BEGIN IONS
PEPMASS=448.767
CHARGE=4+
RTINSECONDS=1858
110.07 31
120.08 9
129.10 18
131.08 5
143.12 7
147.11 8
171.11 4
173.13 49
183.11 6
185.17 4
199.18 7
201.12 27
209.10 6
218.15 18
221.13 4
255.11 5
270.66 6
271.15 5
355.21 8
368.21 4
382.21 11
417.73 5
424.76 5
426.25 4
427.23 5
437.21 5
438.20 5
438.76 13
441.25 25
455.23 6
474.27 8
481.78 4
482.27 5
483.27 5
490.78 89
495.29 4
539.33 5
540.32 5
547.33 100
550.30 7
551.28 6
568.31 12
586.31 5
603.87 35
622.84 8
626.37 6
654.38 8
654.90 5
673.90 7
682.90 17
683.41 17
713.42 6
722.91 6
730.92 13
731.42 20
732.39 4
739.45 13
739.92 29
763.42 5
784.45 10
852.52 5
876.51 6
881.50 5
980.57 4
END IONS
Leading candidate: LSLNGTIIVARDIAHAK 0.99
Chemical formula: C79H138N24O23
Explained intensity: 73%
Backbone bonds with an ion: 12 of 16
Protein match: Fumarate hydratase class I (Amuc_2144, B2UPS4)
Position in protein: 382-398
Organism: Akkermansia muciniphila
Annotation: {"110.07": "immonium H", "129.10": "y1-H2O", "143.12": "int(VA-CO)", "147.11": "y1", "171.11": "int(VA)", "173.13": "a2", "183.11": "b2-H2O", "201.12": "b2", "209.10": "int(AH)", "218.15": "y2", "355.21": "y3", "426.25": "y4", "437.21": "int(DIAH)", "441.25": "y8²⁺", "481.78": "y9-H2O²⁺", "482.27": "y9-NH3²⁺", "490.78": "y9²⁺", "539.33": "y5", "547.33": "y10²⁺", "568.31": "b6-H2O", "586.31": "b6", "603.87": "y11²⁺", "673.90": "y13-H2O²⁺", "682.90": "y13²⁺", "683.41": "y13²⁺ M+1", "730.92": "y14-H2O²⁺", "731.42": "y14-NH3²⁺", "739.92": "y14²⁺", "881.50": "y8", "980.57": "y9"}

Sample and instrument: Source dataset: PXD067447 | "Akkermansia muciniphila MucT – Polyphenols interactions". The sample originates from Akkermansia muciniphila ATCC BAA-835. Sample conditions: strain: MucT (ATCC BAA-835); material: cells; medium: basal medium; treatment: vehicle control; time: 21 h. For digestion, trypsin was used. Acquisition: HCD on Orbitrap Exploris 480.